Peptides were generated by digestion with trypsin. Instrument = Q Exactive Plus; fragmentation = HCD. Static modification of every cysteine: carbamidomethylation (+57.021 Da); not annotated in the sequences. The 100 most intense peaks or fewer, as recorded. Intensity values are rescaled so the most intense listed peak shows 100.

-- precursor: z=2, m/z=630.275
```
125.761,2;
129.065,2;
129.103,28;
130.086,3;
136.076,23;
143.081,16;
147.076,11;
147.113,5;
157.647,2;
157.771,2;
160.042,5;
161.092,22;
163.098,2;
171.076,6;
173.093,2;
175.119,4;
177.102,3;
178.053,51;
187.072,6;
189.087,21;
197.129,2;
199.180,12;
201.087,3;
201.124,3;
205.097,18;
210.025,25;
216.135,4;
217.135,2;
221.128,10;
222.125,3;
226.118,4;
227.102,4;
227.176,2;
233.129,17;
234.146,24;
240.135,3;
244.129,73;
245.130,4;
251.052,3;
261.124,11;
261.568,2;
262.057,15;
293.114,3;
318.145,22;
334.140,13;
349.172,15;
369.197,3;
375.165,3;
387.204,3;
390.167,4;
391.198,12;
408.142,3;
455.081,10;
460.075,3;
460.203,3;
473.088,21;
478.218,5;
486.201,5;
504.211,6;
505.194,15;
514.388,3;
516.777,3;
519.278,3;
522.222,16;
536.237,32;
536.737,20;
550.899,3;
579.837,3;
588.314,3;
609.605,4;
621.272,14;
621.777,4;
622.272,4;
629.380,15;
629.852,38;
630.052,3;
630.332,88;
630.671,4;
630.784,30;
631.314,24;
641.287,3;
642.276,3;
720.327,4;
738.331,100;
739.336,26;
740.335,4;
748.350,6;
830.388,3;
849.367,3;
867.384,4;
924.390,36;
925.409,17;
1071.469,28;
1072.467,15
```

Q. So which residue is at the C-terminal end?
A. The residue is lysine (K).

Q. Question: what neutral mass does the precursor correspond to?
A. Mass (neutral) 1258.535 Da, computed as (m/z − 1.00728) × 2.

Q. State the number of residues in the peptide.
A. Length: 11 residues.

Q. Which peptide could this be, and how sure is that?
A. STFGEPYEDSK
Chance of being right: 99%

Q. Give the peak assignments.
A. 738.331 is y6 | 924.390 is y8 | 536.237 is y9^2 | 1071.469 is y9 | 129.103 is y1-H2O | 739.336 is y6+i | 234.146 is y2 | 136.076 is immonium Y | 161.092 is a2 | 318.145 is b3-H2O | 189.087 is b2 | 536.737 is y9^2+i | 205.097 is internal FG | 233.129 is internal PY-CO | 522.222 is b5 | 349.172 is y3 | 505.194 is internal PYED | 1072.467 is y9+i | 621.272 is prec-H2O^2 | 334.140 is internal FGE | 261.124 is internal PY | 187.072 is internal GE | 171.076 is b2-H2O | 504.211 is b5-H2O | 147.113 is y1 | 478.218 is y4 | 216.135 is y2-H2O | 867.384 is y7 | 227.102 is internal EP | 740.335 is y6+2i | 621.777 is prec-H2O^2+i | 720.327 is y6-H2O | 390.167 is internal EPY | 849.367 is y7-H2O | 460.203 is y4-H2O | 177.102 is internal FG-CO | 130.086 is y1-NH3 | 293.114 is internal YE | 408.142 is internal YED | 641.287 is y5 | 375.165 is b4-H2O